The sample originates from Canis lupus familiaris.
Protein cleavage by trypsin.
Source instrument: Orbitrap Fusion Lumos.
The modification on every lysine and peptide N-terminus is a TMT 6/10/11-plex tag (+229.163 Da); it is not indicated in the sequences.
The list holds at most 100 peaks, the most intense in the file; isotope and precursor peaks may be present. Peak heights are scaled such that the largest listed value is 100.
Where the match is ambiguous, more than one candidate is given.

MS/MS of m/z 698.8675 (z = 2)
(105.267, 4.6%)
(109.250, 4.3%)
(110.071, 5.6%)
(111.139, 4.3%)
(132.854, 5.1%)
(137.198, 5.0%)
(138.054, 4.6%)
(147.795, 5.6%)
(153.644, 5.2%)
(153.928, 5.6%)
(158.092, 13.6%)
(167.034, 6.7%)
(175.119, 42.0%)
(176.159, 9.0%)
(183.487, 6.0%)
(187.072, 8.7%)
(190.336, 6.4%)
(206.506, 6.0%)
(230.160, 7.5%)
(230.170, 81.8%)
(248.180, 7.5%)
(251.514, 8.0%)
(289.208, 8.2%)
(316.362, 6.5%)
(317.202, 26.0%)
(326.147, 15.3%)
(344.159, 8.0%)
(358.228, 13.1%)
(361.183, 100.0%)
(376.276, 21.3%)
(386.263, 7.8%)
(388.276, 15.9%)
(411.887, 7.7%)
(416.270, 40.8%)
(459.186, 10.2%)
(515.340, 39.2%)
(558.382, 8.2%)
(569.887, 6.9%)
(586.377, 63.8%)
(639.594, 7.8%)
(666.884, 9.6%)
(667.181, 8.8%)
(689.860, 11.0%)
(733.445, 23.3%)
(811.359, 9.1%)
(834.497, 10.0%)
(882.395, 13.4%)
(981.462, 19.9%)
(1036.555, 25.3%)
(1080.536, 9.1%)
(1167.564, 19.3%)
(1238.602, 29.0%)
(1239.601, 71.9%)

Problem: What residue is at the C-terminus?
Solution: It is arginine (R).

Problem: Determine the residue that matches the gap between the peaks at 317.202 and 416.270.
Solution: Gap: 99.068 | Match: valine (V) | Residue mass: 99.068

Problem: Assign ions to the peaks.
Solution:
| m/z | ion |
|---|---|
| 158.092 | y1-NH3 |
| 175.119 | y1 |
| 187.072 | internal GE |
| 230.170 | cleaved tag |
| 289.208 | a1 |
| 317.202 | b1 |
| 344.159 | y3-NH3 |
| 361.183 | y3 |
| 388.276 | a2 |
| 416.270 | b2 |
| 459.186 | y4-NH3 |
| 515.340 | b3 |
| 558.382 | a4 |
| 586.377 | b4 |
| 689.860 | precursor-H2O²⁺ |
| 733.445 | b5 |
| 811.359 | y7 |
| 834.497 | b6 |
| 882.395 | y8 |
| 981.462 | y9 |
| 1036.555 | b8 |
| 1080.536 | y10 |

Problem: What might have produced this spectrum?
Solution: SVVAFTSDGER (99%)